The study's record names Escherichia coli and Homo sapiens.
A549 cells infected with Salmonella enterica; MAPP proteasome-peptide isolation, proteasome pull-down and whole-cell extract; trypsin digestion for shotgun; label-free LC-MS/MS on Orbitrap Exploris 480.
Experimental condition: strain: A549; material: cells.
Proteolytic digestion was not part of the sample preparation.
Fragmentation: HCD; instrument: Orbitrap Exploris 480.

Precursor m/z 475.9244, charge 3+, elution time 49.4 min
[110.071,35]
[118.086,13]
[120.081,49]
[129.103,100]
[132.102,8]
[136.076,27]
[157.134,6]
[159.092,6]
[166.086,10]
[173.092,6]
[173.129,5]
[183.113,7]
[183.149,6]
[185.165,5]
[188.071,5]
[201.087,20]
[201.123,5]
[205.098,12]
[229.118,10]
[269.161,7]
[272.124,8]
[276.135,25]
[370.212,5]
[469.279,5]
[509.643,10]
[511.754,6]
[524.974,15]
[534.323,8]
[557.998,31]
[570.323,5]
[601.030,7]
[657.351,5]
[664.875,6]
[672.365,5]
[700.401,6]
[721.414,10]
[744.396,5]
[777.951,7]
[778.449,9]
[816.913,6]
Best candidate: PDKLLDSSTVTHL, probable, 90%
Modified residues: none; Chemical formula: C62H104N16O22; Calculated mass: 1424.7511 Da; Explained intensity: 14%; Backbone bonds with an ion: 7 of 12; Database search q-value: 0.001; Source protein: Proteasome subunit alpha type-6 (PSMA6, P60900); Protein positions: 57-69; Taxon: Homo sapiens; Observed mass: 1424.751 Da
Marked peaks:
imm H: 110.071
y1: 132.102
y2: 269.161
y3: 370.212
y4: 469.279
y5: 570.323
y6: 657.351
y7: 744.396